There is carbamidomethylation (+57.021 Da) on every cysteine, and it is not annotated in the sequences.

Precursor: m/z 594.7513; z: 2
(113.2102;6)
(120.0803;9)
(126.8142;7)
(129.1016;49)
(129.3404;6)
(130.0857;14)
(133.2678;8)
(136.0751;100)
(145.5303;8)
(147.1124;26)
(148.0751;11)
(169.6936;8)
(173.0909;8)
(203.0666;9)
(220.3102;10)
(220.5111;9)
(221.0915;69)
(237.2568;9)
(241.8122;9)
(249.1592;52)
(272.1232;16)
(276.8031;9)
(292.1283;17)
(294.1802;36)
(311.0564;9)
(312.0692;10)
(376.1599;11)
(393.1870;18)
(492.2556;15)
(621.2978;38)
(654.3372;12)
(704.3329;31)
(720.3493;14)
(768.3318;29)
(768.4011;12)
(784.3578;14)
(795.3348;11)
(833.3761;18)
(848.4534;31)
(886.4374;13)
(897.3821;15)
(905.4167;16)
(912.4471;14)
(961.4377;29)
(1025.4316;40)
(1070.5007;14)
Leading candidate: YGAEM(+15.99)EVW(+31.99)R [highly likely]
Modifications: oxidation on M5 and dioxidation on W8 | Calculated monoisotopic mass: 1187.4917 Da | Precursor mass error: -3.1 ppm | Source protein: NAD-dependent epimerase/dehydratase (Fjoh_0551, A5FMI2) | Position in protein: 157-165
Peak identities: 136.08 -> Y immonium | 221.09 -> b2 | 1025.43 -> y8 | 621.30 -> y4 | 704.33 -> y5-CH4SO | 768.33 -> y5 | 961.44 -> y8-CH4SO | 833.38 -> y6-CH4SO | 393.19 -> y2 | 292.13 -> b3 | 492.26 -> y3 | 897.38 -> y6 | 376.16 -> y2-NH3

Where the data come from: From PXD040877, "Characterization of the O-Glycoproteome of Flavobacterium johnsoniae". This one is from Flavobacterium johnsoniae UW101. enzyme=trypsin. The instrument used was Orbitrap Fusion Lumos.